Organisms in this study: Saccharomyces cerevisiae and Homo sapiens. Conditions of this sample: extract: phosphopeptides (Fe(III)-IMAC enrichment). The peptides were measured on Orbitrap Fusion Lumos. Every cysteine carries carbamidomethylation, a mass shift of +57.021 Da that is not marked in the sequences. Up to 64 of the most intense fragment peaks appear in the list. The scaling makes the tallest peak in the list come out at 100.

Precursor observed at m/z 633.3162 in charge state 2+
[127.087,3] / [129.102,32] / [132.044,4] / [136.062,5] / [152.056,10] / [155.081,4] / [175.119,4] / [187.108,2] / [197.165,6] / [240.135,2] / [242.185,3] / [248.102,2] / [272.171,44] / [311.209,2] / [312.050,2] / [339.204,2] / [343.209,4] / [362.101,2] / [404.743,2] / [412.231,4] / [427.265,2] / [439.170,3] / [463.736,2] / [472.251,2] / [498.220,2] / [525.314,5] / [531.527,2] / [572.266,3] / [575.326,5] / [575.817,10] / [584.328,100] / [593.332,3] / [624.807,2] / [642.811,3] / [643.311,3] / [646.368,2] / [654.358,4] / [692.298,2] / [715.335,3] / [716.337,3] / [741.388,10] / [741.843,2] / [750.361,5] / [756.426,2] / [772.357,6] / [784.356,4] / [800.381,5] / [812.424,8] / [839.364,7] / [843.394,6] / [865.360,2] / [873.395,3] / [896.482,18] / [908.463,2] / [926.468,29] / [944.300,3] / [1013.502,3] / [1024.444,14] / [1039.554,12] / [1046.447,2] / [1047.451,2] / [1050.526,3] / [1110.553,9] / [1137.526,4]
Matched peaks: y1 +R 175.119, y2 +P 272.171, y3 +S(ph) 439.170, y7 839.364, y9 +NA 1024.444, y10 +I 1137.526, b2 +KI 242.185, b4 +NA 427.265, b7 +SEL 756.426, y4-H3PO4 412.231, y5-H3PO4 525.314, y6-H3PO4 654.358, y7-H3PO4 741.388, y8-H3PO4 812.424, y9-H3PO4 926.468, y9-H3PO4^2+ 463.736, y10-H3PO4 1039.554, b3-NH3 339.204, b9-H3PO4 896.482, precursor-H3PO4^2+ 584.328, precursor-NH3^2+ 624.807
Top candidate: KINASELAS(ph)PR (high, 99%)
Modifications: phosphorylation on S9
Elemental formula: C50H89N16O20P
Calculated mass: 1264.6177 Da
Explained intensity: 61%
Cleavages seen: 7 of 10
Neutral mass: 1264.618 Da